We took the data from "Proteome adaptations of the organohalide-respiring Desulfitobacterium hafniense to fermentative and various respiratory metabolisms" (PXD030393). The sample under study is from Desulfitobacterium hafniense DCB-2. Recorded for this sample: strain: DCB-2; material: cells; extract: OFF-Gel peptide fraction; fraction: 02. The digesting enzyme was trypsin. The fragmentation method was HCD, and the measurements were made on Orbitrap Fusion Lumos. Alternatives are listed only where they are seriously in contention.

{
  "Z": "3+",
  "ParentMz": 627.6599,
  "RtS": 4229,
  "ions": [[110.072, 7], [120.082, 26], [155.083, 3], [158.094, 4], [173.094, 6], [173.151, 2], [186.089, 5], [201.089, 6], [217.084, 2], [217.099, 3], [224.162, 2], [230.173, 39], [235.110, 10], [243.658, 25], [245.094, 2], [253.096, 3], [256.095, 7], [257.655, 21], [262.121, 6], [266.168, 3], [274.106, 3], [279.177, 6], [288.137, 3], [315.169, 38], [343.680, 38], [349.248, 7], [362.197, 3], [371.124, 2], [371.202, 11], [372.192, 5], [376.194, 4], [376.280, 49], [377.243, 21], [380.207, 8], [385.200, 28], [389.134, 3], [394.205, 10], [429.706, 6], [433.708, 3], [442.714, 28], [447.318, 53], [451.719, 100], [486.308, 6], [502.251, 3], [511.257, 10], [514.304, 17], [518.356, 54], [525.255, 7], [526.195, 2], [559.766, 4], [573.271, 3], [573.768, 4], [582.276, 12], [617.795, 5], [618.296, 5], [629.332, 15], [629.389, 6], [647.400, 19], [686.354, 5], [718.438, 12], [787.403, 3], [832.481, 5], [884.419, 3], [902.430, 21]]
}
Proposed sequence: [+229.1629]-FHDGTDFNAEAAK[+229.1629] (confidence 0.99)
PTMs: a TMT 6/10/11-plex tag on the N-terminus and a TMT 6/10/11-plex tag on K13
Elemental formula: C78[13C]8H127N19[15N]2O26
Calculated monoisotopic mass: 1879.9470 Da
Precursor error: +5.8 ppm
Intensity explained: 86%
Bonds covered: 12 of 12
Source protein: 4-phytase (Dhaf_0453, B8G1Z7)
Protein positions: 116-128
Species: Desulfitobacterium hafniense
Precursor neutral mass: 1879.958 Da
Order taken from the database: none
Assigned peaks:
110.072	H immonium
120.082	F immonium
158.094	int(NA-CO)
173.094	int(AE-CO)
186.089	int(NA)
201.089	int(AE)
217.084	int(TD)
224.162	y2++
230.173	whole tag
253.096	int(HD)
256.095	int(DGT-H2O)
257.655	b2++
262.121	int(FN)
274.106	int(DGT)
315.169	b3++
343.680	b4++
349.248	a1
376.280	y1
377.243	b1
385.200	b5-H2O++
389.134	int(DGTD)
394.205	b5++
442.714	b6-H2O++
447.318	y2
451.719	b6++
486.308	a2
502.251	y12+++
514.304	b2
518.356	y3
525.255	b7++
573.271	b8-H2O++
573.768	b8-NH3++
582.276	b8++
617.795	b9++
618.296	b9++ isotope
629.332	b3
629.389	y4-H2O
647.400	y4
686.354	b4
718.438	y5
787.403	b5
832.481	y6
884.419	b6-H2O
902.430	b6